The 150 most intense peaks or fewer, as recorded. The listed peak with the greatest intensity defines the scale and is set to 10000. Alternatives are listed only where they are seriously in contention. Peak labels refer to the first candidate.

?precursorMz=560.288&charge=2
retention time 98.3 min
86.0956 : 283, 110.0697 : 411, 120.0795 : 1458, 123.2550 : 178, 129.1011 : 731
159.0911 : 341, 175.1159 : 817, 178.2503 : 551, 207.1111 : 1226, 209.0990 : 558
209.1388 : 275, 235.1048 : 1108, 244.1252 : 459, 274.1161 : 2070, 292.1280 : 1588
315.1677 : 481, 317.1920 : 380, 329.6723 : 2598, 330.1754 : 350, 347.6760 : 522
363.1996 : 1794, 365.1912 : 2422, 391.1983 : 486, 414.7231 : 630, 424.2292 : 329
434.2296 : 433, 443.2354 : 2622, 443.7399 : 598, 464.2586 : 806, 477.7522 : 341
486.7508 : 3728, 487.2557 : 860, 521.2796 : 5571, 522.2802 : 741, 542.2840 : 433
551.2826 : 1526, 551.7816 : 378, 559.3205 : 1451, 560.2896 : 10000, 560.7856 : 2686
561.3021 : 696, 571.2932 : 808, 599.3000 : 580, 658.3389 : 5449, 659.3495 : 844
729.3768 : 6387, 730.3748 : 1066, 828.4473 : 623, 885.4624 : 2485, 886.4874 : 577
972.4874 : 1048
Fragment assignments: {"110.07": "Imm-H", "120.08": "Imm-F", "175.12": "y(1)", "207.11": "a(2)", "235.10": "b(2)", "274.12": "b(3)-H2O", "292.13": "b(3)", "317.19": "y(3)", "329.67": "y(6)(2+)", "330.18": "y(6)(2+) iso1", "363.20": "a(4)", "365.19": "y(7)(2+)", "391.20": "b(4)", "414.72": "y(8)(2+)", "443.24": "y(9)(2+)", "443.74": "y(9)(2+) iso1", "464.26": "y(4)", "477.75": "y(10)-H2O(2+)", "486.75": "y(10)(2+)", "487.26": "y(10)(2+) iso1", "521.28": "y(5)", "522.28": "y(5) iso1", "551.28": "parent-H2O(2+)", "551.78": "parent-H2O(2+) iso1", "658.34": "y(6)", "729.38": "y(7)", "730.37": "y(7) iso1", "828.45": "y(8)", "885.46": "y(9)", "972.49": "y(10)"}
Top hit: FSGVAHGFAAR
Assignment confidence: 0.99
Other candidates: none in contention
Calculated monoisotopic mass: 1118.5621 Da
Share of listed intensity explained: 69%
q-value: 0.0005
Neutral mass: 1118.561 Da
Order not fixed by the main ion series: none

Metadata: Sample conditions: organism: Saccharomyces cerevisiae. Digestion was done with trypsin. The fragmentation method was HCD.